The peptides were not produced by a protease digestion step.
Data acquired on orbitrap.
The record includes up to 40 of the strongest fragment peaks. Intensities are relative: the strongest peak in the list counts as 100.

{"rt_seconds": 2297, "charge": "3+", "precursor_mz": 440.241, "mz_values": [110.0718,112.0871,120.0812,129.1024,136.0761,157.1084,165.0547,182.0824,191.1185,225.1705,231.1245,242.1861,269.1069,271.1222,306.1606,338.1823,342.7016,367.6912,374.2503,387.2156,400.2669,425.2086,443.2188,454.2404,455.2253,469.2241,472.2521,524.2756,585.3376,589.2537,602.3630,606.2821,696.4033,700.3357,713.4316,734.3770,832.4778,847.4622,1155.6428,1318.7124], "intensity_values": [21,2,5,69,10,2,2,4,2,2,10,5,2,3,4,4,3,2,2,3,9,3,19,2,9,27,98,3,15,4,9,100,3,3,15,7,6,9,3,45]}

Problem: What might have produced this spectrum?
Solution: RLSDLKHMRY (almost certain, 99%)

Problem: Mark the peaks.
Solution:
y1: 182.0824
y2: 338.1823
y3: 469.2241
y4: 606.2821
y5: 734.3770
y5 2+: 367.6912
y6: 847.4622
b4: 472.2521
b5: 585.3376
b6: 713.4316
y4-NH3: 589.2537
b4-H2O: 454.2404
b4-NH3: 455.2253
b6-NH3: 696.4033
b7-H2O: 832.4778
precursor: 1318.7124
internal LK: 242.1861
internal HM: 269.1069
internal HMR: 425.2086
H immonium: 110.0718
R-NH3 immonium: 112.0871
Y immonium: 136.0761

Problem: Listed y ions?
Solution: y1, y2, y3, y4, y5 and y6.

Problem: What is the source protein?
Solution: HAUS augmin-like complex subunit 6 (HAUS6, Q7Z4H7), residues 347 to 356.

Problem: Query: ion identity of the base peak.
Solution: Peak m/z 606.2821 -> y4: the last 4 residues (HMRY), charge 1+.